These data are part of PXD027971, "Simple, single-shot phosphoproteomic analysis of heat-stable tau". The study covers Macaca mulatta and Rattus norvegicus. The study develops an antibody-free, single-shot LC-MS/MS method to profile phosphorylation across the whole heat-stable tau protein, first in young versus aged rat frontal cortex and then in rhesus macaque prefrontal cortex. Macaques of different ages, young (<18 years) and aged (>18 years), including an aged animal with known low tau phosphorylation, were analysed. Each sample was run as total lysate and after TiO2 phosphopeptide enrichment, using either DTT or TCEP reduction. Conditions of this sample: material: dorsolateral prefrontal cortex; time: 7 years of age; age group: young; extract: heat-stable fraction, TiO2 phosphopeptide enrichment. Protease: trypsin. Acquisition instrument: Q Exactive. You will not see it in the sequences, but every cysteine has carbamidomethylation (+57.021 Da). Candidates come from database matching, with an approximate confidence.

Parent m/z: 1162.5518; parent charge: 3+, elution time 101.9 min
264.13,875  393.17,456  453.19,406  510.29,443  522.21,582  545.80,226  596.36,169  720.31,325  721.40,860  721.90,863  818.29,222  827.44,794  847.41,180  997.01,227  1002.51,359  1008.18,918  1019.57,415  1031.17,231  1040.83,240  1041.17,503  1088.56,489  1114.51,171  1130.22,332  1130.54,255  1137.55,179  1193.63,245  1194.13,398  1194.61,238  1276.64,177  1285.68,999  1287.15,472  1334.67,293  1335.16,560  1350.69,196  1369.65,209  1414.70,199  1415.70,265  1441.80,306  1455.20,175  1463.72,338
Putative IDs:
1. T[Phospho]PSPPEEPSPLPSPT[Phospho]ASPN[Deamidated]HTLAPASPAPARPR (confidence 0.90)
Monoisotopic mass: 3484.6065 Da
Precursor error: +7.8 ppm
Intensity explained: 50%
Order not shown by the fragments: T1-S3, P4-E7, P8-L11, P12-S17, P18-N19, H20-L22, P24-A28, P29-R33
Peak labels:
264.13,875(unknown)  393.17,456(unknown)  453.19,406(internal-PPEE)  510.29,443(y10^2)  522.21,582(unknown)  545.80,226(y11^2)  596.36,169(y5)  720.31,325(b7-H3PO4)  721.40,860(y14^2)  721.90,863(unknown)  818.29,222(b7)  827.44,794(y16^2)  847.41,180(unknown)  997.01,227(unknown)  1002.51,359(unknown)  1008.18,918(unknown)  1019.57,415(y10)  1031.17,231(unknown)  1040.83,240(y30^3)  1041.17,503(y30^3 iso1)  1088.56,489(y22-H3PO4^2)  1114.51,171(unknown)  1130.22,332(unknown)  1130.54,255(unknown)  1137.55,179(y22^2)  1193.63,245(y24-H3PO4^2)  1194.13,398(y24-H3PO4^2 iso1)  1194.61,238(unknown)  1276.64,177(unknown)  1285.68,999(y26-H3PO4^2)  1287.15,472(unknown)  1334.67,293(y26^2)  1335.16,560(unknown)  1350.69,196(unknown)  1369.65,209(unknown)  1414.70,199(y28-H3PO4^2)  1415.70,265(unknown)  1441.80,306(y14)  1455.20,175(y28-NH3^2)  1463.72,338(unknown)